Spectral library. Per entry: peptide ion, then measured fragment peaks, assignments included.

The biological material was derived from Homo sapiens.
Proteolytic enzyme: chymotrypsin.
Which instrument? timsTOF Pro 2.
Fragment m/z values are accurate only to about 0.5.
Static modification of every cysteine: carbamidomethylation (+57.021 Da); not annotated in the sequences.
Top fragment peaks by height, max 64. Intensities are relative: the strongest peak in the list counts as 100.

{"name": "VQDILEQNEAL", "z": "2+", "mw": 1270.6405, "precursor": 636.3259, "mz_array": [102.9, 228.2, 244.1, 282.2, 315.2, 342.2, 343.2, 354.2, 372.2, 404.8, 407.2, 428.3, 456.3, 457.3, 457.8, 462.3, 462.3, 470.3, 470.8, 471.3, 483.2, 485.3, 517.8, 521.9, 526.8, 530.3, 530.8, 533.0, 535.3, 535.8, 536.3, 542.4, 548.7, 555.8, 556.3, 561.8, 569.4, 570.3, 572.3, 574.3, 586.3, 596.3, 599.3, 603.3, 611.0, 614.3, 619.7, 627.3, 627.3, 628.2, 638.4, 670.4, 681.4, 698.4, 699.4, 713.4, 727.4, 808.4, 826.4, 827.4, 940.5, 941.5, 953.4, 1069.5], "intensity_array": [12, 14, 14, 12, 14, 12, 100, 23, 39, 15, 13, 35, 77, 21, 19, 12, 16, 19, 41, 32, 13, 14, 16, 13, 25, 59, 31, 13, 44, 37, 16, 14, 15, 18, 13, 15, 60, 37, 23, 14, 21, 14, 21, 12, 17, 42, 12, 23, 12, 23, 12, 14, 12, 71, 39, 13, 26, 31, 58, 13, 18, 13, 12, 35], "ion": ["", "b2", "", "", "a3", "", "b3", "", "", "", "", "a4 or y4-18", "b4", "b4+i", "", "", "", "", "", "", "", "", "", "", "", "", "", "", "", "", "", "", "", "", "y5-18", "", "b5", "", "", "y5", "", "", "", "", "", "", "", "p-18^2", "", "", "", "a6", "b6-17", "b6", "b6+i", "", "", "b7-18", "b7", "b7+i", "b8", "b8+i", "", "b9"]}
ID confidence: 99%

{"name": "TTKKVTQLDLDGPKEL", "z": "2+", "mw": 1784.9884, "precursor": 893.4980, "mz_array": [269.2, 279.2, 330.2, 372.3, 385.3, 459.3, 469.2, 486.3, 503.3, 543.3, 543.4, 544.3, 554.3, 558.4, 559.4, 560.8, 567.9, 596.3, 613.3, 653.4, 668.3, 694.9, 699.3, 711.9, 726.6, 728.4, 737.4, 763.4, 763.9, 763.9, 764.4, 768.9, 771.4, 792.5, 793.0, 797.0, 801.9, 802.4, 814.0, 828.0, 829.0, 837.9, 838.9, 844.0, 871.0, 872.1, 872.5, 874.1, 883.4, 884.5, 885.0, 885.5, 891.5, 895.5, 896.0, 922.5, 967.1, 1000.9, 1002.5, 1043.5, 1049.5, 1117.1, 1126.6, 1127.6], "intensity_array": [24, 29, 21, 29, 20, 33, 20, 33, 33, 92, 20, 25, 32, 27, 27, 21, 32, 40, 19, 27, 25, 23, 23, 28, 22, 24, 22, 47, 24, 31, 57, 20, 35, 29, 42, 20, 23, 20, 49, 58, 35, 25, 25, 23, 20, 25, 20, 21, 31, 100, 34, 62, 31, 62, 25, 20, 31, 22, 21, 23, 20, 21, 22, 21], "ion": ["", "", "", "y3-17", "", "b4", "y4-17", "y4", "", "y5", "", "", "", "b5", "", "", "", "", "", "", "", "", "", "", "", "y13^2", "", "b14^2", "", "", "", "", "y7", "y14^2", "", "", "", "", "", "b15^2", "", "", "", "", "", "", "", "", "", "p-18^2", "", "", "", "", "", "", "", "", "", "", "", "", "", ""]}
ID confidence: 98%

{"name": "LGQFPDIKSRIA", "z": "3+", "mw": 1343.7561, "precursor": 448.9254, "mz_array": [234.6, 292.2, 299.2, 299.6, 317.6, 326.2, 342.2, 344.3, 352.6, 355.7, 359.2, 360.2, 371.6, 377.2, 383.3, 386.3, 387.3, 396.7, 403.2, 411.3, 417.3, 418.2, 418.3, 422.8, 441.3, 445.3, 446.3, 462.8, 487.5, 502.3, 510.0, 516.3, 523.8, 524.3, 525.3, 546.3, 551.3, 553.8, 556.3, 561.8, 572.3, 574.4, 575.4, 578.9, 579.3, 579.4, 587.8, 601.4, 602.4, 607.8, 616.4, 616.9, 617.4, 635.4, 654.4, 658.3, 687.5, 688.5, 712.4, 742.4, 802.5, 899.5, 900.5, 901.5], "intensity_array": [8, 8, 7, 6, 7, 11, 8, 14, 8, 10, 6, 11, 8, 8, 8, 10, 6, 10, 8, 9, 11, 7, 7, 6, 24, 7, 37, 7, 8, 44, 7, 7, 50, 51, 14, 6, 8, 12, 7, 7, 7, 48, 31, 8, 9, 10, 9, 7, 7, 17, 72, 78, 13, 7, 7, 11, 44, 9, 11, 8, 28, 100, 44, 22], "ion": ["", "", "b3", "", "", "", "", "y6^2", "", "", "y3", "", "", "b7-18^2", "", "b7^2", "", "", "", "y11^3", "", "", "", "", "b8-18^2 or y8-18^2", "", "y4 or b4", "", "", "", "", "", "y9^2", "", "", "", "", "", "y5-18", "", "", "y5", "", "y10-18^2", "", "", "y10^2", "", "", "", "y11^2", "", "", "", "", "b6", "y6", "y6+i", "", "", "y7", "y8 or b8", "", ""]}
ID confidence: 99%